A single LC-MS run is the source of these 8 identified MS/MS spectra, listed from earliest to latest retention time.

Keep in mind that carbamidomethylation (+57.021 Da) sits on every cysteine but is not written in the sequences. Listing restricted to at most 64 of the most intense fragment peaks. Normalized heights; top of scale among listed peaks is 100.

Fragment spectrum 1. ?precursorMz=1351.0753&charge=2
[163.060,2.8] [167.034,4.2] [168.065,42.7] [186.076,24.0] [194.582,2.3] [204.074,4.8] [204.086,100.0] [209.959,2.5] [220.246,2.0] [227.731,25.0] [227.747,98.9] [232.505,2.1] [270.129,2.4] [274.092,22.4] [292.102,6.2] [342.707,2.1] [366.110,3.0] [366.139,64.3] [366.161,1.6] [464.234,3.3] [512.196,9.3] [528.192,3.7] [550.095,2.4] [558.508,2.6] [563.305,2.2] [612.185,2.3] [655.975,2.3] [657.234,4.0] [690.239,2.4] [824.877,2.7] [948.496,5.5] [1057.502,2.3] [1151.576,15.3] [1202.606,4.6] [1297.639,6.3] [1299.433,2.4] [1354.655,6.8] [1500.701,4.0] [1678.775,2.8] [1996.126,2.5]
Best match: NATVVWMK carrying about 1753 Da of N-glycan of unsettled composition
Confidence: 90%
Other contenders: none in contention
Peaks accounted for:
* 168.065 = oxonium HexNAc-2H2O
* 186.076 = oxonium HexNAc-H2O
* 204.086 = oxonium HexNAc
* 366.139 = oxonium HexHexNAc
* 464.234 = y_3
* 512.196 = oxonium HexHexNAcFuc
* 528.192 = oxonium Hex2HexNAc
* 563.305 = y_4
* 948.496 = Y0
* 1151.576 = Y1
* 1297.639 = Y1+Fuc
* 1354.655 = Y2
* 1500.701 = Y2+Fuc
* 1678.775 = Y4

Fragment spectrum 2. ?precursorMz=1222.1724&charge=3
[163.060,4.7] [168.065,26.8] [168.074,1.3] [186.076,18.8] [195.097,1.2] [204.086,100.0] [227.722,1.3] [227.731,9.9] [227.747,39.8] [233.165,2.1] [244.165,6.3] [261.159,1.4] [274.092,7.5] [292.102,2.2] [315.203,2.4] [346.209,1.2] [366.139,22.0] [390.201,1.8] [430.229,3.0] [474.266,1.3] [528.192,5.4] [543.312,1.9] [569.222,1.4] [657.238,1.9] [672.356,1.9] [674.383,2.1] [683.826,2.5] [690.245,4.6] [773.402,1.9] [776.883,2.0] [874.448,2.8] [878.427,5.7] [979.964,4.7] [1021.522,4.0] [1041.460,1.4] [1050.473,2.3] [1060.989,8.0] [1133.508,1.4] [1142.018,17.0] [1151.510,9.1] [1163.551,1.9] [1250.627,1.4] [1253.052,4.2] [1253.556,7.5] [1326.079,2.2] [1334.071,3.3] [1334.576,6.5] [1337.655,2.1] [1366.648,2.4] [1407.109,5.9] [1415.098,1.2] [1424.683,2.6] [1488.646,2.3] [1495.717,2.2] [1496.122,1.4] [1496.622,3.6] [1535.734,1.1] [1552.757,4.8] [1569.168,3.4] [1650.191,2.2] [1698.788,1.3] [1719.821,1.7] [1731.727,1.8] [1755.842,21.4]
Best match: GTNESDASSTQFTTEIDAPK, glycosylated (about 1566 Da of glycan, composition uncertain)
Confidence: 90%
Other contenders: none in contention
Peaks accounted for:
* 168.065 = oxonium HexNAc-2H2O
* 186.076 = oxonium HexNAc-H2O
* 204.086 = oxonium HexNAc
* 244.165 = y_2
* 315.203 = y_3
* 366.139 = oxonium HexHexNAc
* 430.229 = y_4
* 528.192 = oxonium Hex2HexNAc
* 543.312 = y_5
* 657.238 = b_7-H2O
* 672.356 = y_6
* 773.402 = y_7
* 874.448 = y_8
* 1021.522 = y_9
* 1151.510 = Y1++
* 1250.627 = y_11
* 1253.052 = Y2++
* 1253.556 = Y2++ isotope
* 1326.079 = Y2+Fuc++
* 1334.071 = Y3++
* 1334.576 = Y3++ isotope
* 1337.655 = y_12
* 1415.098 = Y4++
* 1424.683 = y_13
* 1495.717 = y_14
* 1496.122 = Y5++
* 1496.622 = Y5++ isotope

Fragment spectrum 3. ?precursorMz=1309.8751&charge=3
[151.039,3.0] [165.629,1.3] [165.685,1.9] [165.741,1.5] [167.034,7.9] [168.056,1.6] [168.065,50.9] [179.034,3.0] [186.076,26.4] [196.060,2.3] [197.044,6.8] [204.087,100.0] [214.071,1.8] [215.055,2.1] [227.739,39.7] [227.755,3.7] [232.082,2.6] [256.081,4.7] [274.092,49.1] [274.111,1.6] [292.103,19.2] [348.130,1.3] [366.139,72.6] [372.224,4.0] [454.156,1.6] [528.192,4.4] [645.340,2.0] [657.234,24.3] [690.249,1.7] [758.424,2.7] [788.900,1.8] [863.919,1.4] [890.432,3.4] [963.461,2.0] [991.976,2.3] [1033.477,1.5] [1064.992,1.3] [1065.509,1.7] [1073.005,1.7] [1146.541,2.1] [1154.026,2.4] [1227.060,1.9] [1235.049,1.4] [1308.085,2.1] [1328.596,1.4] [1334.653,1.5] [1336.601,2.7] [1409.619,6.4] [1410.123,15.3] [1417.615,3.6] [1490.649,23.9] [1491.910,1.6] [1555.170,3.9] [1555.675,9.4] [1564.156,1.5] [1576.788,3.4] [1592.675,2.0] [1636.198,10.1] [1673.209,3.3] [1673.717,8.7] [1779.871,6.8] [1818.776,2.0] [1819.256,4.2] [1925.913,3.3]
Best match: KN(+2350.83)STLCDLCIGPAK
Confidence: 90%
Other contenders: none in contention
Formula: C155H259N25O87S2
Peaks accounted for:
* 168.065 = oxonium HexNAc-2H2O
* 186.076 = oxonium HexNAc-H2O
* 204.087 = oxonium HexNAc
* 274.092 = oxonium NeuAc-H2O
* 292.103 = oxonium NeuAc
* 366.139 = oxonium HexHexNAc
* 372.224 = y_4
* 528.192 = oxonium Hex2HexNAc
* 645.340 = y_6
* 657.234 = oxonium HexHexNAcNeuAc
* 758.424 = y_7
* 788.900 = Y0++
* 890.432 = Y1++
* 963.461 = Y1+Fuc++
* 991.976 = Y2++
* 1033.477 = y_9
* 1073.005 = Y3++
* 1154.026 = Y4++
* 1235.049 = Y5++
* 1334.653 = y_12
* 1576.788 = Y0
* 1779.871 = Y1
* 1925.913 = Y1+Fuc

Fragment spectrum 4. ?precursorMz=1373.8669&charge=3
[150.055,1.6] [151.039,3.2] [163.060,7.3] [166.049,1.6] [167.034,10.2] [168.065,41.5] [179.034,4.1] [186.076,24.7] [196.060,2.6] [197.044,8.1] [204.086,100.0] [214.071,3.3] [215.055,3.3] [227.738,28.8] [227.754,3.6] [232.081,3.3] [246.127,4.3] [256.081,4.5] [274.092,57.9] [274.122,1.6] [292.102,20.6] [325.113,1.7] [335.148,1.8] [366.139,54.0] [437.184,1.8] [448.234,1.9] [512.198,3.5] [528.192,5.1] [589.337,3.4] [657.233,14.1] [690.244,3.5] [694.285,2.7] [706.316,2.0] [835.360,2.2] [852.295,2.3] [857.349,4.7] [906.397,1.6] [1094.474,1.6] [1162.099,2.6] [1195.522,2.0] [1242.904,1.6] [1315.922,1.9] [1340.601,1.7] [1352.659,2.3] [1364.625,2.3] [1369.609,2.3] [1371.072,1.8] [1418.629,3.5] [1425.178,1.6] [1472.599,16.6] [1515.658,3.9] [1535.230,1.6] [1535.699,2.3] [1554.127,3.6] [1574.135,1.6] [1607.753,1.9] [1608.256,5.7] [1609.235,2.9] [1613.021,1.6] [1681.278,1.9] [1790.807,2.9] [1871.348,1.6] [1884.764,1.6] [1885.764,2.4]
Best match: CLYGEAYPSCSSGNTSTAEEELCR, glycosylated (about 1378 Da of glycan, composition uncertain)
Confidence: 90%
Other contenders: none in contention
Peaks accounted for:
* 168.065 = oxonium HexNAc-2H2O
* 186.076 = oxonium HexNAc-H2O
* 204.086 = oxonium HexNAc
* 246.127 = a_2
* 274.122 = b_2
* 335.148 = y_2
* 366.139 = oxonium HexHexNAc
* 437.184 = b_3
* 448.234 = y_3
* 528.192 = oxonium Hex2HexNAc
* 694.285 = b_6
* 706.316 = y_5
* 835.360 = y_6
* 857.349 = b_7
* 906.397 = y_7
* 1094.474 = y_9
* 1195.522 = y_10
* 1472.599 = Y1++
* 1574.135 = Y2++
* 1884.764 = y_17
* 1885.764 = y_17 isotope

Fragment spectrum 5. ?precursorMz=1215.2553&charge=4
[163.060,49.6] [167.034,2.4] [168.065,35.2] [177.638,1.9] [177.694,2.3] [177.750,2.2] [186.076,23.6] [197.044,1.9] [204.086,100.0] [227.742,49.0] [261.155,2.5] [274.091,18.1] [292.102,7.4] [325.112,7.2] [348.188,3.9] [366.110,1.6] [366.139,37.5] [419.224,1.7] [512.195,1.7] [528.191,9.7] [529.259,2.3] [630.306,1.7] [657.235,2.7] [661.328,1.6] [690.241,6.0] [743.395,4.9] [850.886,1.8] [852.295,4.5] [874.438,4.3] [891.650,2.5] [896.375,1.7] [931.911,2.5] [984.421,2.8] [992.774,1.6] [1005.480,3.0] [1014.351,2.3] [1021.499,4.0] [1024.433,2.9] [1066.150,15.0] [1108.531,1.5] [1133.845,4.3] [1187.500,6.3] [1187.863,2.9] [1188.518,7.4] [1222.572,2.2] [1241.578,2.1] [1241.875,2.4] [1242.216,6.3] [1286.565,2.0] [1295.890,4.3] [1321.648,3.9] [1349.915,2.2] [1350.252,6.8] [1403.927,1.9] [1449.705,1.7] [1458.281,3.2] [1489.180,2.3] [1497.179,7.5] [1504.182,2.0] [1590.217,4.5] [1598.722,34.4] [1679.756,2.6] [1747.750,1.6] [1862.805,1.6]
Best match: KIDGDTIMFSNVQESSSAVYQCNASNK plus an N-glycan near 1865 Da; its composition is open
Confidence: 90%
Other contenders: none in contention
Peaks accounted for:
* 168.065 = oxonium HexNAc-2H2O
* 186.076 = oxonium HexNAc-H2O
* 204.086 = oxonium HexNAc
* 261.155 = y_2
* 348.188 = y_3
* 366.139 = oxonium HexHexNAc
* 419.224 = y_4
* 528.191 = oxonium Hex2HexNAc
* 529.259 = b_5
* 630.306 = b_6
* 661.328 = b_12++
* 743.395 = b_7
* 874.438 = b_8
* 984.421 = y_8
* 1005.480 = b_19++
* 1021.499 = b_9
* 1066.150 = Y1+++
* 1108.531 = b_10
* 1133.845 = Y2+++
* 1187.863 = Y3+++
* 1222.572 = b_11
* 1241.875 = Y4+++
* 1242.216 = Y4+++ isotope
* 1295.890 = Y5+++
* 1321.648 = b_12
* 1449.705 = b_13
* 1497.179 = Y0++
* 1598.722 = Y1++

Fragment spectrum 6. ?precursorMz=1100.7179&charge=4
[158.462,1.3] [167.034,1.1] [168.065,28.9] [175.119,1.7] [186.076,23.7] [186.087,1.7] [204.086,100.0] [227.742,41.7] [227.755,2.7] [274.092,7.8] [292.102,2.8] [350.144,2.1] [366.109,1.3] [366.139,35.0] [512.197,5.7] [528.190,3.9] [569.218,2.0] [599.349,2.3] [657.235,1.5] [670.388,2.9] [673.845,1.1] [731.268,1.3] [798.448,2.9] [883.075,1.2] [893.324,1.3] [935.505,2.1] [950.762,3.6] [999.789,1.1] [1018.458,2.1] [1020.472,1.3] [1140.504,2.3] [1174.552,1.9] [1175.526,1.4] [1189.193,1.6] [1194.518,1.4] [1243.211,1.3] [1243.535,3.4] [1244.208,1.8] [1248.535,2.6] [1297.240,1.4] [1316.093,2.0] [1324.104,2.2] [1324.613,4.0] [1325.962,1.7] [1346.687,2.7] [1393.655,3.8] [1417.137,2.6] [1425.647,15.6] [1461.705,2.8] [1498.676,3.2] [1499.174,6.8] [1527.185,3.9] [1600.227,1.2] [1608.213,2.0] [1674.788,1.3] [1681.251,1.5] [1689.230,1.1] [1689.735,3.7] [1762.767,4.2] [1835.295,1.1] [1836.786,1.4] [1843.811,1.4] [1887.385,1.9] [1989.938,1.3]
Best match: ANDSDQGANAEIDYTFHQAPEVVR with an N-glycan of about 1753 Da, composition not settled
Confidence: 90%
Other contenders: none in contention
Peaks accounted for:
* 168.065 = oxonium HexNAc-2H2O
* 175.119 = y_1
* 186.076 = oxonium HexNAc-H2O
* 186.087 = b_2
* 204.086 = oxonium HexNAc
* 366.139 = oxonium HexHexNAc
* 512.197 = oxonium HexHexNAcFuc
* 528.190 = oxonium Hex2HexNAc
* 599.349 = y_5
* 670.388 = y_6
* 673.845 = y_11++
* 798.448 = y_7
* 883.075 = Y0+++
* 935.505 = y_8
* 950.762 = Y1+++
* 1018.458 = Y2+++
* 1324.104 = Y0++
* 1324.613 = Y0++ isotope
* 1346.687 = y_11
* 1425.647 = Y1++
* 1461.705 = y_12
* 1498.676 = Y1+Fuc++
* 1499.174 = Y1+Fuc++ isotope
* 1527.185 = Y2++
* 1600.227 = Y2+Fuc++
* 1608.213 = Y3++
* 1689.230 = Y4++
* 1689.735 = Y4++ isotope

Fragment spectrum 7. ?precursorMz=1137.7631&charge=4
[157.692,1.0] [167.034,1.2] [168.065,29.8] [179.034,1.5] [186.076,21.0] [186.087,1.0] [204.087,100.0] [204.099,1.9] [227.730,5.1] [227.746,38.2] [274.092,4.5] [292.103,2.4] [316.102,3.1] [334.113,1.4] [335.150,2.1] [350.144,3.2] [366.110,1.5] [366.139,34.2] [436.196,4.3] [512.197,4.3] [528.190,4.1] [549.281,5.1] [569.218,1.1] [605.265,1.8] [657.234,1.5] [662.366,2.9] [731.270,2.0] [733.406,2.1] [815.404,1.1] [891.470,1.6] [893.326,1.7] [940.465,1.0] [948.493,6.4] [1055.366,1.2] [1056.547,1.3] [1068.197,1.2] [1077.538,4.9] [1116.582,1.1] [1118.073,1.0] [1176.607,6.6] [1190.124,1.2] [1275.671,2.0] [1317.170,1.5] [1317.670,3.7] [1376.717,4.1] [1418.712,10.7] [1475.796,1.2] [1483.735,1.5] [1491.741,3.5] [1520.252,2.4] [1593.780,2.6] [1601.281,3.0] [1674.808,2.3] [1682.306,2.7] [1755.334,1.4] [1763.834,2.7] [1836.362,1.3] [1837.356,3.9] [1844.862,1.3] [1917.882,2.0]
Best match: GSQGQFPLTQNVTVVEGGTAILTCR plus an N-glycan near 1915 Da; its composition is open
Confidence: 90%
Other contenders: none in contention
Peaks accounted for:
* 168.065 = oxonium HexNAc-2H2O
* 186.076 = oxonium HexNAc-H2O
* 186.087 = int(QG)
* 204.087 = oxonium HexNAc
* 335.150 = y_2
* 366.139 = oxonium HexHexNAc
* 436.196 = y_3
* 512.197 = oxonium HexHexNAcFuc
* 528.190 = oxonium Hex2HexNAc
* 549.281 = y_4
* 605.265 = b_6
* 662.366 = y_5
* 733.406 = y_6
* 815.404 = b_8
* 891.470 = y_8
* 948.493 = y_9
* 1077.538 = y_10
* 1176.607 = y_11
* 1275.671 = y_12
* 1317.170 = Y0++
* 1317.670 = Y0++ isotope
* 1376.717 = y_13
* 1418.712 = Y1++
* 1475.796 = y_14
* 1491.741 = Y1+Fuc++
* 1520.252 = Y2++
* 1601.281 = Y3++
* 1682.306 = Y4++

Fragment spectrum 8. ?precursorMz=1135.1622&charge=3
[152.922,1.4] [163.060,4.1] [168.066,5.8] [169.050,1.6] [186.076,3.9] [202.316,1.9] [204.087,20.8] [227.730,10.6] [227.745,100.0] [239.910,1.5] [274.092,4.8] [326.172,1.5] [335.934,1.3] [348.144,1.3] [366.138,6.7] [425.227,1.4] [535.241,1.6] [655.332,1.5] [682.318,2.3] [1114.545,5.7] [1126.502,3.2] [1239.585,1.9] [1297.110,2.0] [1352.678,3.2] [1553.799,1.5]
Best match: MNN(+1378.48)ISILLSDLEFSDTGR
Confidence: 90%
Other contenders: none in contention
Formula: C138H227N25O71S
Peaks accounted for:
* 168.066 = oxonium HexNAc-2H2O
* 186.076 = oxonium HexNAc-H2O
* 204.087 = oxonium HexNAc
* 366.138 = oxonium HexHexNAc
* 535.241 = y_5
* 655.332 = b_6-H2O
* 682.318 = y_6
* 1114.545 = Y1++
* 1126.502 = y_10
* 1239.585 = y_11
* 1297.110 = Y3++
* 1352.678 = y_12

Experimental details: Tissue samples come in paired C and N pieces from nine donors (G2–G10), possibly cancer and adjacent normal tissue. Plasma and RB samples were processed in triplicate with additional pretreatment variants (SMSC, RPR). Proteins digested either in solution (ISD) or by protein aggregation capture (PAC); optional plasma pretreatments coded SMSC and RPR; LC-MS/MS proteomics. Digestion enzyme: trypsin. Fragmentation type: HCD.